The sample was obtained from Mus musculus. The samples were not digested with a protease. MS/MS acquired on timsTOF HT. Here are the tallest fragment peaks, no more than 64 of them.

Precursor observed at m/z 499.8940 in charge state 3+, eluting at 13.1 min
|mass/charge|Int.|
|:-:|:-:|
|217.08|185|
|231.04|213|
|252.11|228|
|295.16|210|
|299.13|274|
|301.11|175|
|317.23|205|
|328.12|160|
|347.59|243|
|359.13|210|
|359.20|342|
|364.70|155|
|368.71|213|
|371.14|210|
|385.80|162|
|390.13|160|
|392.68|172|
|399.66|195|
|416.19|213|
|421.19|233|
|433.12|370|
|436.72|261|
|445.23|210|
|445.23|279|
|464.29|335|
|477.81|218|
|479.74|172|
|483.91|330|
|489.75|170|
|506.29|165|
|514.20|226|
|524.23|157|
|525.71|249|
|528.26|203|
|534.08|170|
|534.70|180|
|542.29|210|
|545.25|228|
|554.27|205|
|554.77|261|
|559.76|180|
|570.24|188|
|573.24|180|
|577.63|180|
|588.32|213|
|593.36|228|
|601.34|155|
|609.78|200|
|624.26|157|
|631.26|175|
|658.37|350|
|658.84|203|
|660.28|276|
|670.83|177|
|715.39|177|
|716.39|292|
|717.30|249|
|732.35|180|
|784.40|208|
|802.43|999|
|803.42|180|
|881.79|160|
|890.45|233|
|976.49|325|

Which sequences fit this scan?
SSSEMSSSGGHFGLK
Reliability: firm

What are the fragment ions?
436.72  y9-NH3++
445.23  y9++
464.29  y4
554.27  y11++
554.77  y11++ M+1
658.37  y6
715.39  y7
802.43  y8
976.49  y10

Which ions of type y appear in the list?
y4, y6, y7, y8, y9, y10 and y11.

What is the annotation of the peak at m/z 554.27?
You are looking at y11++ at m/z 554.27, which corresponds to the last 11 residues (MSSSGGHFGLK), charge 2+.

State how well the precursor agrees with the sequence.
The theoretical m/z is 499.8928, which gives an error of +2.4 ppm.

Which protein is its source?
Seminal vesicle secretory protein 5 (Svs5, P30933), residues 85 to 99.